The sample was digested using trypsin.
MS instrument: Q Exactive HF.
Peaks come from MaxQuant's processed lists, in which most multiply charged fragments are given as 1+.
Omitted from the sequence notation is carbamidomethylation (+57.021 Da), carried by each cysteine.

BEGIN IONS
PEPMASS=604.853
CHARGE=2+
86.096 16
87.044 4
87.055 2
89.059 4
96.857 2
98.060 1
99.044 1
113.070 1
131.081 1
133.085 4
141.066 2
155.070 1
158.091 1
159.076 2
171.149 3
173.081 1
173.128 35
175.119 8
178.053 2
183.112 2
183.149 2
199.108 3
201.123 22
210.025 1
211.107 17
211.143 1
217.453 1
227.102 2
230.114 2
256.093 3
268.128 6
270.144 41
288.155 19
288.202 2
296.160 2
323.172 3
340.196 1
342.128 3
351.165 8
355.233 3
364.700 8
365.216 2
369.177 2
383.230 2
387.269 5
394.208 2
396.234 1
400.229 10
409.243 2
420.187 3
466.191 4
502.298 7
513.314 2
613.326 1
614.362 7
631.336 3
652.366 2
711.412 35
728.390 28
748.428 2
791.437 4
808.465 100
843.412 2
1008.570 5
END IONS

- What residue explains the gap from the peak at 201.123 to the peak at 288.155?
  The gap amounts to 87.032; the matching residue is serine (S) at residue mass 87.032.

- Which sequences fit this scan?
  SLSLPPTLPQR [confident, 99%]

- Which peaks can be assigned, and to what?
  y1+ = 175.12, y3+ = 400.23, y4+ = 513.31, y5+ = 614.36, y6+ = 711.41, y7+ = 808.47, b2+ = 201.12, b3+ = 288.16, y1-NH3+ = 158.09, y7-NH3+ = 791.44, b2-H2O+ = 183.11, b3-H2O+ = 270.14, b4-H2O+ = 383.23, a2+ = 173.13, int. LP-CO = 183.15, int. PT = 199.11, int. LP = 211.14, int. PPT = 296.16, int. LPPT = 409.24, Imm-L/I = 86.10

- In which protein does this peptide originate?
  Acrosomal protein KIAA1210 (Kiaa1210, E9Q0C6), residues 1603 to 1613.

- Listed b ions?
  b2 and b3.

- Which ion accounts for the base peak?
  Ion y7+ is the peak at m/z 808.465: the last 7 residues (PPTLPQR), charge 1+.

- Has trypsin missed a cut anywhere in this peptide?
  None present.